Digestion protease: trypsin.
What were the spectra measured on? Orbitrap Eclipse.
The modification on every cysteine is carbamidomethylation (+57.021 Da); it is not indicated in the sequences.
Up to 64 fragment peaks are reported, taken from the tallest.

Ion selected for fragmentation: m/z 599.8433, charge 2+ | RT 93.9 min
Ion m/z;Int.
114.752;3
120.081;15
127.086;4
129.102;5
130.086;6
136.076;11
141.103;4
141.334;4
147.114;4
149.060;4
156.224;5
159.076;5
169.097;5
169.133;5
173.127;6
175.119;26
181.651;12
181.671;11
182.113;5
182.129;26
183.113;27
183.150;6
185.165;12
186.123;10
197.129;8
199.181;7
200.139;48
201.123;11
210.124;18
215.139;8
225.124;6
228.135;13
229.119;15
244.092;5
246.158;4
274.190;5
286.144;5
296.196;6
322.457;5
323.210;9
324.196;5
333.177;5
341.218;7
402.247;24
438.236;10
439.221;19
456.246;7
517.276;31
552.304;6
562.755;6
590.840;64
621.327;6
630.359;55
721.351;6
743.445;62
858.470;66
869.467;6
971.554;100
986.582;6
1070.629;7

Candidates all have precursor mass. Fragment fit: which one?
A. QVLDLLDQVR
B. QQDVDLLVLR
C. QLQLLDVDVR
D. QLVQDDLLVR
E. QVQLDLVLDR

Candidate A, QVLDLLDQVR. For the b and y ions, the match counts are 12 for A, 2 for B, 3 for C, 5 for D and 4 for E.

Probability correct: 0.99
Fragment matches:
* 175.119 = y1+
* 274.190 = y2+
* 402.247 = y3+
* 517.276 = y4+
* 630.359 = y5+
* 743.445 = y6+
* 858.470 = y7+
* 971.554 = y8+
* 1070.629 = y9+
* 228.135 = b2+
* 341.218 = b3+
* 456.246 = b4+
* 210.124 = b2-H2O+
* 323.210 = b3-H2O+
* 324.196 = b3-NH3+
* 438.236 = b4-H2O+
* 439.221 = b4-NH3+
* 552.304 = b5-NH3+
* 200.139 = a2+
* 590.840 = p-H2O++
* 201.123 = int(LD-CO)
* 229.119 = int(LD)
* 244.092 = int(DQ)